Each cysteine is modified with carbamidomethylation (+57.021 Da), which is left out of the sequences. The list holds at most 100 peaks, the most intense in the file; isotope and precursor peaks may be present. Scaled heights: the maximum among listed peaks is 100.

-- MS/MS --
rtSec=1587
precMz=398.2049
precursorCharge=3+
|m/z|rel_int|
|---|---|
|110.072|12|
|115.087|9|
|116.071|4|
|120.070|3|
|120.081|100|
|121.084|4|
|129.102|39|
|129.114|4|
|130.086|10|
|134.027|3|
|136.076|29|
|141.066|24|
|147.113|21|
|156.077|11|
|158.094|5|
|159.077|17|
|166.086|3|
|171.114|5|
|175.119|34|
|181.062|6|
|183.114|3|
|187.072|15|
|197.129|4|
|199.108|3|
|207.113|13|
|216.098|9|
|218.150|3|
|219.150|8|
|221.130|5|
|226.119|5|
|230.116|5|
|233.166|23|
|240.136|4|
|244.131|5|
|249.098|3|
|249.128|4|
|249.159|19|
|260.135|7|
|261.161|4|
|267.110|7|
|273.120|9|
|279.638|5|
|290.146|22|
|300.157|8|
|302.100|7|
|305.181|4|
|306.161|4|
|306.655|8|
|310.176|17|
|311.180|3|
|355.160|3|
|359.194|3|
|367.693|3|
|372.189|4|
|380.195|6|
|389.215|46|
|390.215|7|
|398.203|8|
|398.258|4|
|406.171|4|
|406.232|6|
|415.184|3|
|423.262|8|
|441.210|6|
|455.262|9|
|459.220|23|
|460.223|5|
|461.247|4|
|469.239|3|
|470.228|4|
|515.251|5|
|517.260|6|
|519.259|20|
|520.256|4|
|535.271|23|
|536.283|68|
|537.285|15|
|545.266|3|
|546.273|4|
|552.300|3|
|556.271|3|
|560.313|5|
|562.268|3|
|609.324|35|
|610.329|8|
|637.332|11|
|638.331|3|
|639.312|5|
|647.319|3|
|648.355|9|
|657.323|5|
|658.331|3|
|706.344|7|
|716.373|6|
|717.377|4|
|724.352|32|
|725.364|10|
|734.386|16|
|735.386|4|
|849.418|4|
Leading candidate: SQKDPTFVDR
Confidence in the match: confident, 99%
Modifications: none
Elemental formula: C51H81N15O18
Share of listed intensity explained: 45%
Protein's organism: Danio rerio
Measured neutral mass: 1191.593 Da
Order taken from the database: S1-Q2
Fragment ions: 120.081 immonium F, 121.084 immonium F isotope, 129.114 immonium R, 158.094 y(1)-NH3, 171.114 int. PT-CO, 175.119 y(1), 199.108 int. PT, 216.098 b(2), 230.116 b(4)^2, 244.131 int. KD, 260.135 y(4)-NH3^2, 273.120 y(2)-NH3, 290.146 y(2), 367.693 y(6)^2, 372.189 y(3)-NH3, 389.215 y(3), 390.215 y(3) isotope, 398.203 p^3, 441.210 b(4)-H2O, 459.220 b(4), 460.223 b(4) isotope, 469.239 int. QKDP, 519.259 y(4)-NH3, 536.283 y(4), 537.285 y(4) isotope, 556.271 b(5), 637.332 y(5), 638.331 y(5) isotope, 639.312 b(6)-H2O, 657.323 b(6), 658.331 b(6) isotope, 716.373 y(6)-H2O, 717.377 y(6)-H2O isotope, 734.386 y(6), 735.386 y(6) isotope, 849.418 y(7)

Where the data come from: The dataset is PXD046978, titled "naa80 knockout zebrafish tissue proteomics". Origin (species): Danio rerio. Zebrafish carrying CRISPR knockout alleles of naa80, the actin N-terminal acetyltransferase, were used to test whether Naa80 acetylates actins in vivo. Skeletal muscle, heart and gut from wild-type, heterozygous and homozygous (two allele) adult fish were analysed by shotgun proteomics to read actin N-terminal acetylation status. Tissue lysis in NP-40 buffer, reduction/alkylation, protein aggregation capture on magnetic beads, trypsin/LysC digestion, C18 desalting; nanoLC 50 cm C18, 195 min gradient, Orbitrap Exploris 480 DDA Top15 HCD. The sample: material: gut; genotype: wild type. Protease used: trypsin. Peptides were fragmented with HCD and the spectra were recorded on Orbitrap Exploris 480.